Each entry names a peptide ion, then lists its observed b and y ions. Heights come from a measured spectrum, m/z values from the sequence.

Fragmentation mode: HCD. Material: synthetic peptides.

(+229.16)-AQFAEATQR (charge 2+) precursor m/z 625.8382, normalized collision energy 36
'175.119' '67' "y1"
'301.207' '45' "b1"
'303.178' '7' "y2"
'404.225' '6' "y3"
'429.266' '42' "b2"
'475.262' '58' "y4"
'576.334' '41' "b3"
'647.371' '52' "b4"
'675.342' '22' "y6"
'776.414' '100' "b5"
'822.410' '32' "y7"
'847.451' '51' "b6"
'948.499' '29' "b7"
'950.469' '42' "y8"
'1076.557' '21' "b8"

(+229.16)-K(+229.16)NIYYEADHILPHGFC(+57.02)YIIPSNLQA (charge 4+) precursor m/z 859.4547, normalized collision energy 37
'218.114' '22' "y2"
'331.198' '5' "y3"
'407.781' '10' "b3++"
'489.313' '10' "b4++"
'531.621' '17' "b9+++"
'532.273' '5' "y5"
'569.315' '9' "b10+++"
'570.845' '5' "b5++"
'607.010' '14' "b11+++"
'629.325' '21' "y6"
'635.366' '18' "b6++"
'670.884' '7' "b7++"
'685.047' '24' "b13+++"
'704.054' '35' "b14+++"
'728.398' '100' "b8++"
'742.409' '3' "y7"
'753.077' '43' "b15+++"
'796.927' '95' "b9++"
'806.421' '90' "b16+++"
'814.555' '5' "b3"
'853.469' '60' "b10++"
'860.775' '59' "b17+++"
'898.470' '25' "b18+++"
'910.011' '100' "b11++"
'1027.067' '9' "b13++"
'1055.578' '4' "b14++"
'1129.112' '5' "b15++"
'1290.659' '9' "b17++"
'1340.761' '3' "b7"
'1347.201' '5' "b18++"
'1455.788' '11' "b8"
'1705.931' '3' "b10"

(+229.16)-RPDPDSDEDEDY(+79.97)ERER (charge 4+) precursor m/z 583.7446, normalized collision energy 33
'175.119' '3' "y1"
'230.635' '2' "y3++"
'299.679' '100' "b3++"
'405.719' '4' "b5++"
'416.671' '6' "y5++"
'474.185' '2' "y6++"
'506.749' '3' "b7++"
'538.706' '4' "y7++"
'571.270' '2' "b8++"
'596.219' '1' "y8++"
'598.351' '1' "b3"
'628.783' '7' "b9++"
'660.741' '2' "y9++"
'693.305' '1' "b10++"
'719.953' '1' "b15+++"
'750.818' '3' "b11++"
'761.770' '6' "y11++"
'867.810' '24' "y13++"

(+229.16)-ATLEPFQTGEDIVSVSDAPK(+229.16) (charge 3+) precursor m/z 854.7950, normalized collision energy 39
'301.207' '5' "b1"
'376.276' '20' "y1"
'402.255' '9' "b2"
'473.328' '85' "y2"
'515.339' '14' "b3"
'544.366' '39' "y3"
'644.382' '100' "b4"
'659.393' '11' "y4"
'741.434' '6' "b5"
'746.425' '28' "y5"
'845.493' '7' "y6"
'888.503' '25' "b6"
'932.525' '15' "y7"
'1016.561' '22' "b7"
'1031.593' '6' "y8"
'1117.609' '3' "b8"
'1174.631' '1' "b9"
'1303.673' '3' "b10"
'1418.700' '9' "b11"

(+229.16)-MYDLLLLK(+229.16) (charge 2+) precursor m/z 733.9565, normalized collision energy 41
'361.211' '42' "b1"
'376.276' '54' "y1"
'489.360' '35' "y2"
'524.274' '13' "b2"
'602.444' '26' "y3"
'639.301' '100' "b3"
'715.528' '11' "y4"
'752.385' '42' "b4"
'828.612' '11' "y5"
'865.469' '35' "b5"
'943.639' '3' "y6"
'978.553' '15' "b6"
'1091.637' '3' "b7"
'1106.702' '4' "y7"

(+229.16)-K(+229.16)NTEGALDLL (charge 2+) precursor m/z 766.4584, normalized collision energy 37
'132.102' '2' "y1"
'245.186' '4' "y2"
'494.795' '32' "b5++"
'530.314' '40' "b6++"
'586.856' '13' "b7++"
'587.428' '3' "b1"
'644.369' '100' "b8++"
'700.911' '3' "b9++"
'802.519' '1' "b3"
'931.561' '3' "b4"
'988.583' '4' "b5"
'1059.620' '5' "b6"
'1287.731' '3' "b8"

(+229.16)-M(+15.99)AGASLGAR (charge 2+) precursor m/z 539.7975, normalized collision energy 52
'175.119' '100' "y1"
'246.156' '9' "y2"
'303.178' '13' "y3"
'416.262' '14' "y4"
'503.294' '9' "y5"
'505.264' '5' "b3"
'574.331' '6' "y6"
'576.301' '4' "b4"
'631.352' '15' "y7"
'702.389' '33' "y8"

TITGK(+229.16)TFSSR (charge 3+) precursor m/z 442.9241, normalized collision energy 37
'175.119' '38' "y1"
'215.139' '14' "b2"
'262.151' '4' "y2"
'349.183' '12' "y3"
'477.782' '4' "y6++"
'496.251' '9' "y4"
'506.293' '23' "y7++"
'556.817' '100' "y8++"
'597.299' '15' "y5"
'613.359' '3' "y9++"

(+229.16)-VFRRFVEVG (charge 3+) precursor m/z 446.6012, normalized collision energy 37
'175.108' '50' "y2"
'316.708' '18' "b3++"
'329.239' '45' "b1"
'394.758' '41' "b4++"
'468.292' '32' "b5++"
'476.307' '18' "b2"
'505.283' '27' "y8++"
'517.827' '32' "b6++"
'582.348' '100' "b7++"
'632.408' '14' "b3"
'706.388' '18' "y6"

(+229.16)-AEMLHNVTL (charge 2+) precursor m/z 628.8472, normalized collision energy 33
'233.150' '3' "y2"
'406.220' '39' "b5++"
'430.250' '2' "b2"
'463.242' '100' "b6++"
'512.776' '29' "b7++"
'561.290' '6' "b3"
'563.300' '7' "b8++"
'583.320' '1' "y5"
'674.374' '19' "b4"
'811.433' '5' "b5"